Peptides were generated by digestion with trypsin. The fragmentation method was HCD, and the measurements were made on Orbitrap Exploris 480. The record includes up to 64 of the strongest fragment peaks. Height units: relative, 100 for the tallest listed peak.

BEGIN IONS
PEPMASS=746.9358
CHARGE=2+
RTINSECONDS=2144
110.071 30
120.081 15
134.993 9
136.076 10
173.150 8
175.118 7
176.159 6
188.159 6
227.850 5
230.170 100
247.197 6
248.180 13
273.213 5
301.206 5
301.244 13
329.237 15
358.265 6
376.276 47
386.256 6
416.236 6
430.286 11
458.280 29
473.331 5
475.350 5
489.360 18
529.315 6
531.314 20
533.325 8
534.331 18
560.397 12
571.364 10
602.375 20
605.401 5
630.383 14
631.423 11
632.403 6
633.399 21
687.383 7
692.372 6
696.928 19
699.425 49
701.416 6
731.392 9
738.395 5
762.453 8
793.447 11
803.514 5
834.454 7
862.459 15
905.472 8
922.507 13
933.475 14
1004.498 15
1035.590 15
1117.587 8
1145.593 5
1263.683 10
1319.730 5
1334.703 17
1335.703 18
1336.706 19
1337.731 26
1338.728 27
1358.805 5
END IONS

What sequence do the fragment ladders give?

Neutral mass 1491.857 Da (precursor m/z 746.9358, 2+).

y series | from C-terminus | start H2O + H+ (19.018):
y1 376.276: +357.258 = K(+229.16)
y2 489.360: +113.084 = L/I
y3 560.397: +71.037 = A
y4 631.423: +71.026 = A
y6 922.507: +291.084 = maybe C(+57.02) + M; order not shown
y7 1035.590: +113.083 = L/I
Gap from the last y ion to MH+: 457.27 = maybe D + L/I, or E + V, or M + P, after taking off the terminal +229.16; order not shown

With a proton (1.007) as the starting point, the b ladder from the N-terminus reads:
b(n) 458.280: +457.273 = maybe D + L/I, or E + V, or M + P, after taking off the terminal +229.16; order not shown
b(n) 571.364: +113.084 = L/I
b(n) 731.392: +160.028 = C(+57.02)
b(n) 933.475: +202.083 = maybe A + M, or T + T; order not shown
b(n) 1004.498: +71.023 = A
b(n) 1117.587: +113.089 = L/I
Last b ion to MH+ minus water: 357.27 = K(+229.16)

From b 731.392, y 631.423 and the neutral mass: 131.06 = M

These singly charged ions give only part of the sequence: [457.273]LC[Carbamidomethyl]MAALK[TMT6plex]. Each L may be isoleucine.

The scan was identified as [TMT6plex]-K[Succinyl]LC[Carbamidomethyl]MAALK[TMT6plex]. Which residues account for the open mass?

457.273 = [TMT6plex]-K[Succinyl] (calculated 457.274)
Whole peptide: calculated 1491.856 Da, measured 1491.857.

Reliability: very likely
Fragment ions:
y1: 376.276
y2: 489.360
y3: 560.397
y4: 631.423
y6: 922.507
y7: 1035.590
b1: 458.280
b2: 571.364
b3: 731.392
b5: 933.475
b6: 1004.498
b7: 1117.587
y1-H2O: 358.265
y6-NH3: 905.472
a1: 430.286
cleaved tag: 230.170